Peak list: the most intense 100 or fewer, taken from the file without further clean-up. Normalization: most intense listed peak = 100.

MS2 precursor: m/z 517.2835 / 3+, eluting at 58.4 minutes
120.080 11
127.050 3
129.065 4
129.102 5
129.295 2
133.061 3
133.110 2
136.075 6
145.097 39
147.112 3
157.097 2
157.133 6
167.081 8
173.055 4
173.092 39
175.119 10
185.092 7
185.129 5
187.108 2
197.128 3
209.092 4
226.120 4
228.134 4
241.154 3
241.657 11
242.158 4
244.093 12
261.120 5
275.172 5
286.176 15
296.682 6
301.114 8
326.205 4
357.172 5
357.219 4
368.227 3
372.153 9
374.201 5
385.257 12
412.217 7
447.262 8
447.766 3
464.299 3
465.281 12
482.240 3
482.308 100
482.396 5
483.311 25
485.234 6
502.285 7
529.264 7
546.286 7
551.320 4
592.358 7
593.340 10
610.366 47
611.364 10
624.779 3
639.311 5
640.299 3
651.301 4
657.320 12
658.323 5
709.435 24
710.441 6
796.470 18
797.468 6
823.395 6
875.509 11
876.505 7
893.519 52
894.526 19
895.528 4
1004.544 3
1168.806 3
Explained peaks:
175.119	y1 +R
385.257	y3 +PL
482.308	y4 +P
241.657	y4++
610.366	y5 +Q
709.435	y6 +V
796.470	y7 +S
893.519	y8 +P
447.262	y8++
173.092	b2 +TA
286.176	b3 +L
529.264	b6 +AGD
657.320	b7 +Q
368.227	y3-NH3
464.299	y4-H2O
465.281	y4-NH3
593.340	y5-NH3
875.509	y8-H2O
1004.544	y9-NH3
502.285	y9-H2O++
639.311	b7-H2O
640.299	b7-NH3
823.395	b9-H2O
145.097	a2
129.065	int AG
157.097	int PS-CO
157.133	int AL-CO
167.081	int PS-H2O
173.055	int GD
185.092	int PS
185.129	int AL
187.108	int SV
226.120	int QP
228.134	int VQ
244.093	int DQ
301.114	int GDQ
372.153	int AGDQ
412.217	int QPSV
242.158	y4++ isotope
447.766	y8++ isotope
483.311	y4 isotope
611.364	y5 isotope
658.323	b7 isotope
710.441	y6 isotope
797.468	y7 isotope
876.505	y8-H2O isotope
894.526	y8 isotope
895.528	y8 2nd isotope
ID: TALAGDQPSVQPPLR
Confidence: high
Mods: none; Precursor error: +1.7 ppm; Intensity explained: 84%; Source protein: Filamin-A (FLNA, P21333); Residues: 1739-1753; Species: Homo sapiens; Observed mass: 1548.829 Da; Termini: one end was not made by the enzyme

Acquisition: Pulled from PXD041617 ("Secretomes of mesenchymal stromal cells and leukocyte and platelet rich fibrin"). Sample origin: Homo sapiens. Sample details: material: L-PRF conditioned medium; extract: conditioned medium, 3 kDa ultrafiltration. For digestion, trypsin was used. How were the spectra acquired? On LTQ Orbitrap Elite, using HCD.